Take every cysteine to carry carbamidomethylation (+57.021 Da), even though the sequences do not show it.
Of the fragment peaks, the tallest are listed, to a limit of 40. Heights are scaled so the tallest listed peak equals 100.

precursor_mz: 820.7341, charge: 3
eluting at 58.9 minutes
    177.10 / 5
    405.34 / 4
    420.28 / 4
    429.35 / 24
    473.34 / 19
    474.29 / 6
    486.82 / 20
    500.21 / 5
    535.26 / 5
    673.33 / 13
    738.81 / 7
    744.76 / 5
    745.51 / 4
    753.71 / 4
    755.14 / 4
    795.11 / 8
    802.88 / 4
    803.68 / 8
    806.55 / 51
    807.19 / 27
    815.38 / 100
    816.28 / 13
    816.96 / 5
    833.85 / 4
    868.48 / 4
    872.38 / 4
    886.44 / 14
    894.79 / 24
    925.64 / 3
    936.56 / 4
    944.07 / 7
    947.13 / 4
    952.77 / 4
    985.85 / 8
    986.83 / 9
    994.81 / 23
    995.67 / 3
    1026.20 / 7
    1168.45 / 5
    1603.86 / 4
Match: (carb)-TRQEDQALGPYADDLRDQGIR (25%)
Measured neutral mass: 2459.180 Da
Assigned peaks: 429.35: b3; 473.34: y4; 474.29: y4 M+1; 486.82: y8 2+ or y13-H2O 3+; 673.33: b5; 738.81: y13 2+; 795.11: y14 2+; 872.38: b7; 886.44: y16-NH3 2+; 894.79: y16 2+; 994.81: b17 2+; 1603.86: b14

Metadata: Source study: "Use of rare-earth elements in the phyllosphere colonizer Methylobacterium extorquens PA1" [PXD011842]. Sample species: Methylorubrum extorquens PA1. The sample: strain: PA1; material: bacterial cells; setting: in planta (Arabidopsis thaliana phyllosphere). Cleaved with trypsin. The fragmentation method was HCD, and the measurements were made on Orbitrap Fusion. Fragment tolerance: 0.5 m/z.